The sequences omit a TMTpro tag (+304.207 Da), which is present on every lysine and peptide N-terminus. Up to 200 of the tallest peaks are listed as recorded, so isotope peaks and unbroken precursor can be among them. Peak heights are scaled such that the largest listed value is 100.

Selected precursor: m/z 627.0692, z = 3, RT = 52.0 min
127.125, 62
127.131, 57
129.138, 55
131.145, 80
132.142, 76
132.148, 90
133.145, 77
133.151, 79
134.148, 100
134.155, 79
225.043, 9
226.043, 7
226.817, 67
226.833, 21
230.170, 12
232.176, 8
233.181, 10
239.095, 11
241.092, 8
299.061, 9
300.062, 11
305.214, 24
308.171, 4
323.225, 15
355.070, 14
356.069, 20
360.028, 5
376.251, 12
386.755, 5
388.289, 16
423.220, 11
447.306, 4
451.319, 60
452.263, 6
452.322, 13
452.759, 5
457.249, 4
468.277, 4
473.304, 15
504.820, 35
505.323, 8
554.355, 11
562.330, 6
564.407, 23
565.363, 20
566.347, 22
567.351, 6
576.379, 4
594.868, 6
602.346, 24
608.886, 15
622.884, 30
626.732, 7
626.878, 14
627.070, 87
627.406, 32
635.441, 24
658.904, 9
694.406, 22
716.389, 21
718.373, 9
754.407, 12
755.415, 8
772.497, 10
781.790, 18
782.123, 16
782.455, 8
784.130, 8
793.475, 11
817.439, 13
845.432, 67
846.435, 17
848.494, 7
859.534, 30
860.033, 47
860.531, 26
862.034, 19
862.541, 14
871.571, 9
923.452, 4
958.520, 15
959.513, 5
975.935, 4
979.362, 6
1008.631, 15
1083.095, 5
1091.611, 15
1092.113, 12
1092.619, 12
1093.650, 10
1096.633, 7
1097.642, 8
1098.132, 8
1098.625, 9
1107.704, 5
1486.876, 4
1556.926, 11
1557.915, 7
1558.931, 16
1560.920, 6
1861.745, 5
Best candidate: KGVDVHALK
Match probability: 99%
Also possible: none
Modified residues: only the fixed ones; Molecular formula: C67[13C]21H150N16[15N]6O21; Monoisotopic mass: 1878.1873 Da; Bonds covered: 6 of 8; Residues whose order the peaks leave open: K1-V3
Fragment assignments: reporter at 127.125, reporter at 127.131, reporter at 129.138, reporter at 131.145, reporter at 132.142, reporter at 132.148, reporter at 133.145, reporter at 133.151, reporter at 134.148, reporter at 134.155, intact tag at 305.214, int VHA at 308.171, y4++ at 386.755, b3++ at 447.306, y1 at 451.319, y1 13C at 452.322, b4++ at 504.820, b4++ 13C at 505.323, b5++ at 554.355, y2 at 564.407, b6++ at 622.884, prec+++ at 627.070, prec+++ 13C at 627.406, y3 at 635.441, y4 at 772.497, y5 at 871.571, b4 at 1008.631, b5 at 1107.704

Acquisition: Digest: trypsin. Instrument: Orbitrap Fusion Lumos.